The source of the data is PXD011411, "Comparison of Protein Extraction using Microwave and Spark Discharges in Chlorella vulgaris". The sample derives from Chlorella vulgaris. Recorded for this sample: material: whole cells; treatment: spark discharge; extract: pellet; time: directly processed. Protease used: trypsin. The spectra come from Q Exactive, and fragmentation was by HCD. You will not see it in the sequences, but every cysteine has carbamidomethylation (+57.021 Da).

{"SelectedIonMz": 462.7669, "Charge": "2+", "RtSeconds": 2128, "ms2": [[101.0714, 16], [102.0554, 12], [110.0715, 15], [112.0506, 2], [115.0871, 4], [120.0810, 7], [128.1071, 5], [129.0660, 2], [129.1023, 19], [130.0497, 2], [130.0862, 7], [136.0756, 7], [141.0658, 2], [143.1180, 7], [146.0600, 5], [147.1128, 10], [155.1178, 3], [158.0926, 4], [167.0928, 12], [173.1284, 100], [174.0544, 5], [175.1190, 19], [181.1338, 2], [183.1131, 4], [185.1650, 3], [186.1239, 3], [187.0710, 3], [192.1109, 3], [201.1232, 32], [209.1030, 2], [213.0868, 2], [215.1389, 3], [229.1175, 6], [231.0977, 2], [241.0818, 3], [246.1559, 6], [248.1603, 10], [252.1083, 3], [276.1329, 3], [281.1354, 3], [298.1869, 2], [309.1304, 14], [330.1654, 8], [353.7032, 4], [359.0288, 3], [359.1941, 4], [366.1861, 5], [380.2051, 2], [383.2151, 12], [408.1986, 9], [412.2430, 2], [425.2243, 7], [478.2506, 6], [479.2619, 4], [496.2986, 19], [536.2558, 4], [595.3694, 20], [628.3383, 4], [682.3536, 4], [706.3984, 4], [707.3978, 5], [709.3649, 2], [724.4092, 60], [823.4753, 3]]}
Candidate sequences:
1. TVEVIHAR, confident, 99%
PTMs: none
Theoretical neutral mass: 923.5189 Da
Mass error: +0.4 ppm
Explained intensity: 61%
Bond coverage: 7 of 7
Protein match: Chlorophyll a-b binding protein, chloroplastic (D9Q98_003898, A0A9D4YXW0)
Protein positions: 86-93
Taxon: Chlorella vulgaris
Order not fixed by the main ion series: none
Fragment assignments:
m/z 102.0554: immonium E
m/z 110.0715: immonium H
m/z 158.0926: y1-NH3
m/z 173.1284: a2
m/z 175.1190: y1
m/z 183.1131: b2-H2O
m/z 201.1232: b2
m/z 209.1030: internal-HA
m/z 229.1175: internal-VE
m/z 246.1559: y2
m/z 298.1869: y5²⁺
m/z 330.1654: b3
m/z 353.7032: y6-H2O²⁺
m/z 366.1861: y3-NH3
m/z 383.2151: y3
m/z 412.2430: y7²⁺
m/z 479.2619: internal-EVIH
m/z 496.2986: y4
m/z 595.3694: y5
m/z 706.3984: y6-H2O
m/z 724.4092: y6
m/z 823.4753: y7